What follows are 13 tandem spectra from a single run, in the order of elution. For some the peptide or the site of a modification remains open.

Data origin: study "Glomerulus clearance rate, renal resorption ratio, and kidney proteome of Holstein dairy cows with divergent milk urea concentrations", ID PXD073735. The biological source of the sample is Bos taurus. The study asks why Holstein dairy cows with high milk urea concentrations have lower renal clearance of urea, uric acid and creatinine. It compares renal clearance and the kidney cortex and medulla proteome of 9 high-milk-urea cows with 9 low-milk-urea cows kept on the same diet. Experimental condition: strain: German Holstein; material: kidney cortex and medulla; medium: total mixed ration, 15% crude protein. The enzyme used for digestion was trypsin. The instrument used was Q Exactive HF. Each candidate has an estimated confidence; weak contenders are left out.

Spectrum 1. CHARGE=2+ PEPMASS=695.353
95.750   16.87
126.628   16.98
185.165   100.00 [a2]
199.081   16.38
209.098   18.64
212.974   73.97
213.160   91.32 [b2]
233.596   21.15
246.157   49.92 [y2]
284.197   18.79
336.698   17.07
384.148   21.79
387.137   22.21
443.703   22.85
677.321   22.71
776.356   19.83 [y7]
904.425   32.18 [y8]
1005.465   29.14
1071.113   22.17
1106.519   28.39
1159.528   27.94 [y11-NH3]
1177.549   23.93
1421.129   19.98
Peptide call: VLGQSQQPSM[+15.9949]AAR picked at isotope +1
Est. probability: 50%
Measured neutral mass: 1388.691 Da (M+1 peak)

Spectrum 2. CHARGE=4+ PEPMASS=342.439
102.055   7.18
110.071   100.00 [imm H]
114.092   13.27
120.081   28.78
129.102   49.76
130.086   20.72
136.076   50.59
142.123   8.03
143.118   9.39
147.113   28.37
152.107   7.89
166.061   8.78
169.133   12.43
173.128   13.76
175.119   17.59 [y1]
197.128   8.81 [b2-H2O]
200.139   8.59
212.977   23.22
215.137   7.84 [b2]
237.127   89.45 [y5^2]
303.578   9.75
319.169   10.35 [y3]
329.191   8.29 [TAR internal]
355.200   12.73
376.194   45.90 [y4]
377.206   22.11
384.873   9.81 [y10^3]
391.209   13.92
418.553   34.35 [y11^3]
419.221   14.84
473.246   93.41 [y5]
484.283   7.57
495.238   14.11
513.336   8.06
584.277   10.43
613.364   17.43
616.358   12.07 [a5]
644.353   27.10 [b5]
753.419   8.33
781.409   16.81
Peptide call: LTARW[+15.9949]IHPGSGR
Est. probability: 65%
Measured neutral mass: 1365.727 Da

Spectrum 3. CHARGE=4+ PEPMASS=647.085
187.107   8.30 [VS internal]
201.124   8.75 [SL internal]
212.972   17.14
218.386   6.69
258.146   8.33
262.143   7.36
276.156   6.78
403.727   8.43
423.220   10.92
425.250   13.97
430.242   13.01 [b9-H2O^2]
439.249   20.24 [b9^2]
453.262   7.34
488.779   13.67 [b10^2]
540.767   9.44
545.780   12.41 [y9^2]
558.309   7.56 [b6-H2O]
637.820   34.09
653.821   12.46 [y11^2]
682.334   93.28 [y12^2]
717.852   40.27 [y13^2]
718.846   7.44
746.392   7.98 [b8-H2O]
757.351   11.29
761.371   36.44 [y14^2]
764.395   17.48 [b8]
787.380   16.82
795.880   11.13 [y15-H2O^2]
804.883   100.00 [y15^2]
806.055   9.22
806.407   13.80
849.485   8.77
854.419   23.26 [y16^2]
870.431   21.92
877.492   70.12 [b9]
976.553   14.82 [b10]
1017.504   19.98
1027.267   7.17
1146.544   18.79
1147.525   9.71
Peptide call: APGPRPTSLVSSAGSEYAERPEVAR picked at isotope +1
Est. probability: 90%
Calculated monoisotopic mass: 2583.3041 Da
Share of listed intensity explained: 65%
Protein: Rho/Rac guanine nucleotide exchange factor 18 (ARHGEF18, E1B9G8)
Measured neutral mass: 2584.311 Da (M+1 peak)

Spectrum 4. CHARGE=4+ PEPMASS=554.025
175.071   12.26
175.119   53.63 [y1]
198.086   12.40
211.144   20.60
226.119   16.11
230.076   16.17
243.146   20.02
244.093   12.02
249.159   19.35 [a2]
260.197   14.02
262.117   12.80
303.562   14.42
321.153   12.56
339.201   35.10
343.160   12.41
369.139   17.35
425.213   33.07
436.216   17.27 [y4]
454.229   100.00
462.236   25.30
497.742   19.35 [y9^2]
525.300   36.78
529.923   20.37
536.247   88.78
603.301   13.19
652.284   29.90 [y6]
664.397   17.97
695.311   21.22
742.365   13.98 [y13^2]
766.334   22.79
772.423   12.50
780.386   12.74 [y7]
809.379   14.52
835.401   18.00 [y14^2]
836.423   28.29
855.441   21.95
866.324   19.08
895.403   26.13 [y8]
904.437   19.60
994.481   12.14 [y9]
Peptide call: IYKHWDFNIVDKDTSSSR picked at isotope +2
Est. probability: 85%
Calculated monoisotopic mass: 2210.0756 Da
Share of listed intensity explained: 24%
Protein: Phospholipase B-like 1 (PLBD1, Q9GL30)
Measured neutral mass: 2212.071 Da (M+2 peak)

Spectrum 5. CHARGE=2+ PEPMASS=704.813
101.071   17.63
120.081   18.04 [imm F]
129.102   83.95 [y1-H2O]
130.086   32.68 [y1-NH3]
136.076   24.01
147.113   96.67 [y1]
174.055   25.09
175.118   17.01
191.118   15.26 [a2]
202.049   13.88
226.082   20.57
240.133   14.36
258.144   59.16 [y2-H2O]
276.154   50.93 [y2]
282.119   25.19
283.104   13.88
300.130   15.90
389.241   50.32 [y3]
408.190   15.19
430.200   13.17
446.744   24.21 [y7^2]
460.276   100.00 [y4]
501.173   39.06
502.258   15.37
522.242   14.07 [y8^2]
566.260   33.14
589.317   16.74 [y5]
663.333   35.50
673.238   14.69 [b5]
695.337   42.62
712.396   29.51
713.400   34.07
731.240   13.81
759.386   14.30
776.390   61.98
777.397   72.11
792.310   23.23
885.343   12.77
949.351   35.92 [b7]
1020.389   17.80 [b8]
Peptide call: AFM[+15.9949]C[+47.9847]RFEALEK
Est. probability: 85%
Calculated monoisotopic mass: 1407.6163 Da
Share of listed intensity explained: 49%
Protein: Glutathione S-transferase (GSTM3, Q2KIV8)
Measured neutral mass: 1407.611 Da

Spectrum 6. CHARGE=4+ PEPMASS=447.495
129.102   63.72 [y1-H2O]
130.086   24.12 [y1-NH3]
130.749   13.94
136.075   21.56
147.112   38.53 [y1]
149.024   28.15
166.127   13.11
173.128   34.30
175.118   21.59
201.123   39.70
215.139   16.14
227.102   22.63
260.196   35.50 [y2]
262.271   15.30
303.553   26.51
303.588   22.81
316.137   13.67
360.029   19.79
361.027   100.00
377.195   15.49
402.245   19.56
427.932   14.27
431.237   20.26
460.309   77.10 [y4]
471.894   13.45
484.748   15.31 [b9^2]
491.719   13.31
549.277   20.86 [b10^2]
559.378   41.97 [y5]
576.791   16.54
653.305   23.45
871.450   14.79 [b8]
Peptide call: LKDQ[+0.9840]DKAAPEMVSLLK
Est. probability: 80%
Measured neutral mass: 1785.951 Da

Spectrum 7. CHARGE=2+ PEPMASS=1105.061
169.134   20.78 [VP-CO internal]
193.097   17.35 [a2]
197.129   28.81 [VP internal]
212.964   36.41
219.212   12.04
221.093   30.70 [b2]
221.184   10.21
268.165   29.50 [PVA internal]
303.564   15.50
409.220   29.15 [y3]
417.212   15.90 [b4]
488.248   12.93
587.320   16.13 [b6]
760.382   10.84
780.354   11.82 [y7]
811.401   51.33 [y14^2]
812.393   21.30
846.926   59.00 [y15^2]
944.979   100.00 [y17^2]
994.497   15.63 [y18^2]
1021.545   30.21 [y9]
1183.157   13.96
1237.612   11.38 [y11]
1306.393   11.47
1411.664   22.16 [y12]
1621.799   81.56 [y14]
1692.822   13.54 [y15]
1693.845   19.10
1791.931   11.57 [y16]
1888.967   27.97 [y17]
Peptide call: GYVPVAPIC[+71.0371]TDKINAADYAR picked at isotope +1
Est. probability: 99%
Calculated monoisotopic mass: 2207.1045 Da
Share of listed intensity explained: 79%
Protein: Putative protein-lysine deacylase ABHD14B (ABHD14B, A7YY28)
Measured neutral mass: 2208.107 Da (M+1 peak)

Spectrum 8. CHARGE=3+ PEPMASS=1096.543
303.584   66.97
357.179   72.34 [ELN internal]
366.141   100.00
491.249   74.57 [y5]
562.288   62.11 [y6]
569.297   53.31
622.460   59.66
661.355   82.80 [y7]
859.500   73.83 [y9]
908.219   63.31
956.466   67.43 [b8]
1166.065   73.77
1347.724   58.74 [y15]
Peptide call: EVELNELEPEKQPM[+15.9949]NAASGAAMAVVVAGGTEK picked at isotope +2
Est. probability: 40%
Alternative assignments: EVELNELEPEKQPMNAASGAAM[+15.9949]AVVVAGGTEK picked at isotope +2 - 10%; EVELNELEPEKQPM[+15.9949]N[+0.9840]AASGAAMAVVVAGGTEK picked at isotope +1 - 10%
Measured neutral mass: 3286.607 Da (M+2 peak)

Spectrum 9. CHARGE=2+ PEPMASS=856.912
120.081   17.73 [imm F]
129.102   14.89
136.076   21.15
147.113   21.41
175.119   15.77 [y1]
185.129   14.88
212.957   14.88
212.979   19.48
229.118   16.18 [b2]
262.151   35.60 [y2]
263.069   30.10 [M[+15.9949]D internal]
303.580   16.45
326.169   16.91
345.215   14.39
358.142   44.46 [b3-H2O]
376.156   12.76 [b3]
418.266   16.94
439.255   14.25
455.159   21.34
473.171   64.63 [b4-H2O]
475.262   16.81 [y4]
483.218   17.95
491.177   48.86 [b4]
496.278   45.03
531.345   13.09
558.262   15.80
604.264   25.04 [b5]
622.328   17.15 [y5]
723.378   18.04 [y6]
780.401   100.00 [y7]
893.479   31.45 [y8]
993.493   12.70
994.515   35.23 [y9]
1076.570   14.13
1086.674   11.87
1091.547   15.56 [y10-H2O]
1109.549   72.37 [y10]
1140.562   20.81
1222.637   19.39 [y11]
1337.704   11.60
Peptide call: [+27.9949]-TVM[+15.9949]DIDTLGTFNVSR
Est. probability: 85%
Calculated monoisotopic mass: 1711.8087 Da
Share of listed intensity explained: 63%
Protein: Peroxisomal 2,4-dienoyl-CoA reductase [(3E)-enoyl-CoA-producing] (DECR2, Q3ZBW6)
Measured neutral mass: 1711.809 Da

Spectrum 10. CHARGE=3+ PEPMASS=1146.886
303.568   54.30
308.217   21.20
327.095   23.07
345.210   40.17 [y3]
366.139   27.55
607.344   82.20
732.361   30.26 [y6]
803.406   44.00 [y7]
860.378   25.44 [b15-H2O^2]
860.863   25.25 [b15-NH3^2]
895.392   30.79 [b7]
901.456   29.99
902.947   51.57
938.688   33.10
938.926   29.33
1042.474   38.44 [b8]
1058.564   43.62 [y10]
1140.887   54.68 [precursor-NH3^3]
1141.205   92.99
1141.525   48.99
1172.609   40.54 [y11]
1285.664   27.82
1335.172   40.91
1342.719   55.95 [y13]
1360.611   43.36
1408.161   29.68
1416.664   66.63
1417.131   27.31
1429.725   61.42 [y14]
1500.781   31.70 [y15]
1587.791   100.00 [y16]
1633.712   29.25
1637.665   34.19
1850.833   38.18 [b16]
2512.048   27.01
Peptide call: FRGEEEFFSGSSFETISASGLNAALAHYSPTK picked at isotope +1
Est. probability: 90%
Calculated monoisotopic mass: 3436.6212 Da
Share of listed intensity explained: 45%
Protein: Xaa-Pro aminopeptidase 2 (XPNPEP2, E1B735)
Measured neutral mass: 3437.636 Da (M+1 peak)

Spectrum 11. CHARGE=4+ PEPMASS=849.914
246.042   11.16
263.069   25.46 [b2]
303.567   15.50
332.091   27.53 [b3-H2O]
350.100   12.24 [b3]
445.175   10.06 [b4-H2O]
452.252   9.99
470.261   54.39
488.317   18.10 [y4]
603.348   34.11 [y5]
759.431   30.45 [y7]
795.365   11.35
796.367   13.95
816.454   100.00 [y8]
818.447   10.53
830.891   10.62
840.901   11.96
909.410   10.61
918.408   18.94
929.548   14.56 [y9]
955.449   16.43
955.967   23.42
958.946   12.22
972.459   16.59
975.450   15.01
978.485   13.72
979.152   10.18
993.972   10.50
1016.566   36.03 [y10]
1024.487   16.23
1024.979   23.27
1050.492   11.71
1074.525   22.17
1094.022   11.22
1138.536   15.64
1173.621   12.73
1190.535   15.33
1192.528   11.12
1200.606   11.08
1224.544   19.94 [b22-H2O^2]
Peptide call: DM[+15.9949]SISNTTMDEFRQHLQATGVSLGGVDLTVR picked at isotope +2
Est. probability: 50%
Alternative assignments: DM[+15.9949]SISN[+0.9840]TTMDEFRQHLQATGVSLGGVDLTVR picked at isotope +1 - 25%; DM[+15.9949]SISNTTMDEFRQHLQ[+0.9840]ATGVSLGGVDLTVR picked at isotope +1 - 5%; DM[+15.9949]SISNTTMDEFRQ[+0.9840]HLQATGVSLGGVDLTVR picked at isotope +1 - 5%
A deamidated peptide is hard to tell from a heavier isotope of the unmodified one.
Protein: Cullin-3 (CUL3, A0AAA9T669)
Measured neutral mass: 3395.627 Da (M+2 peak)

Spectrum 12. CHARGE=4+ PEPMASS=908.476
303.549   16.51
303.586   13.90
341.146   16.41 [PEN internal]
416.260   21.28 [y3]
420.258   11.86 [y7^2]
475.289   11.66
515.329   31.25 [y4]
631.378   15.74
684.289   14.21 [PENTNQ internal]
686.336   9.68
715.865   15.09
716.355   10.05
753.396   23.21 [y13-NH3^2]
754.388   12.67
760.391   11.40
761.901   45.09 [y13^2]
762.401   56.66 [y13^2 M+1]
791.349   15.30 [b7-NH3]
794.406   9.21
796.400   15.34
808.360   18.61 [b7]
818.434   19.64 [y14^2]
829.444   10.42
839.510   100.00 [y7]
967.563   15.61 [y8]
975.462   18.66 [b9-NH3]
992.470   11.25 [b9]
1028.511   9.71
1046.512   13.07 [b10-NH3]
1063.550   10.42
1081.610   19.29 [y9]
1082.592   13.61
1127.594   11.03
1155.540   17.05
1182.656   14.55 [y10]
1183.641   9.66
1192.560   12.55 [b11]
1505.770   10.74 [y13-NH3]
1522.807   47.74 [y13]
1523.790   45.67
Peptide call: MSQYANLLAAQ[+0.9840]GSIAAALAFLPENTNQPNIVQLR picked at isotope +2
Est. probability: 65%
Alternative assignments: MSQYANLLAAQGSIAAALAFLPENTNQPNIVQLR picked at isotope +3 - 15%
A deamidated peptide is hard to tell from a heavier isotope of the unmodified one.
Measured neutral mass: 3629.875 Da (M+2 peak)

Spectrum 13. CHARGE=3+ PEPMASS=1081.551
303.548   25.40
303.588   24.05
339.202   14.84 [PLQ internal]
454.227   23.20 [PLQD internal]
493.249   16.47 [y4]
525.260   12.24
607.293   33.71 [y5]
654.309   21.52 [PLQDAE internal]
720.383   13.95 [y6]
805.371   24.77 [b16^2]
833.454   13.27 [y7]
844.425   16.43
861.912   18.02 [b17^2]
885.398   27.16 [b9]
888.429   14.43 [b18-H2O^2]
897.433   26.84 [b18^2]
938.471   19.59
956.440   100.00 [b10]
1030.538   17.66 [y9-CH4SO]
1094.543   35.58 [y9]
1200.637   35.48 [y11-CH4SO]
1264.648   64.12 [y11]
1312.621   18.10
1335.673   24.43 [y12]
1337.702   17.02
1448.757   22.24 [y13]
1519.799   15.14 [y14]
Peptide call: RLDDGDAAAAPLQDAELALAGINM[+15.9949]LLNNGFR picked at isotope +1
Est. probability: 90%
Calculated monoisotopic mass: 3240.6197 Da
Share of listed intensity explained: 81%
Protein: Tetratricopeptide repeat domain 39C (TTC39C, A0AAA9S2M3)
Measured neutral mass: 3241.631 Da (M+1 peak)